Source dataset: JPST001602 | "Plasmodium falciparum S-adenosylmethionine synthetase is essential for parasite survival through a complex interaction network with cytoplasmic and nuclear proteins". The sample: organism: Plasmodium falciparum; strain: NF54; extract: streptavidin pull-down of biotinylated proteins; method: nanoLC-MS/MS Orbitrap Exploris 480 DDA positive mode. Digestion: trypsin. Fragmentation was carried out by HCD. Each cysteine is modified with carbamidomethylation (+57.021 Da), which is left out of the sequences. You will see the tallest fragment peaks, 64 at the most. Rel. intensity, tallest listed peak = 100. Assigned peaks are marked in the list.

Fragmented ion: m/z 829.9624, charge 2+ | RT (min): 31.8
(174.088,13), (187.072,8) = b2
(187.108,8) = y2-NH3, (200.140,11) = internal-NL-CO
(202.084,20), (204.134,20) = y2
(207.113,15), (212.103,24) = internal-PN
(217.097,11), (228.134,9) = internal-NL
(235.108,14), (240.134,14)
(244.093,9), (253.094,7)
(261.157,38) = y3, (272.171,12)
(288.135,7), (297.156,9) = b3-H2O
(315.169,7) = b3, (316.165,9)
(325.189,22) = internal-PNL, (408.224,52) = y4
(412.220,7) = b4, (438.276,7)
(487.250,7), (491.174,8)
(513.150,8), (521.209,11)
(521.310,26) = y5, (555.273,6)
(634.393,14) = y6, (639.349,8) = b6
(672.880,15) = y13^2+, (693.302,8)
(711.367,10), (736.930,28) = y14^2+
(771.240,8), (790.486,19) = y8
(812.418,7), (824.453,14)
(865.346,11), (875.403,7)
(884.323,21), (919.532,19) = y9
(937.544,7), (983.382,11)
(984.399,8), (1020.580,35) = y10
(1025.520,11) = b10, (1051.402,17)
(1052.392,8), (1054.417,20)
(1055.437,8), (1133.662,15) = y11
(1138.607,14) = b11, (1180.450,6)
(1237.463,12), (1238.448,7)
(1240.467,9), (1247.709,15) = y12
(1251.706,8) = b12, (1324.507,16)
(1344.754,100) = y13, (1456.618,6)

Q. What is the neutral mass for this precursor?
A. First m/z − 1.00728, then × 2: 1657.910 Da.

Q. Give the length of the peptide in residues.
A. The peptide is 16 residues long.

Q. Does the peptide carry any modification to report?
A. The answer is no.

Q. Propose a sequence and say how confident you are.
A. GEKPNLTEGVIIFGGK (prob. 99%)

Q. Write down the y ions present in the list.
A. y2, y3, y4, y5, y6, y8, y9, y10, y11, y12, y13 and y14.

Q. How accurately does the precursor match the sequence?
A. Calc. m/z 829.9592, error +3.8 ppm.

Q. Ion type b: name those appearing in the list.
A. b2, b3, b4, b6, b10, b11 and b12.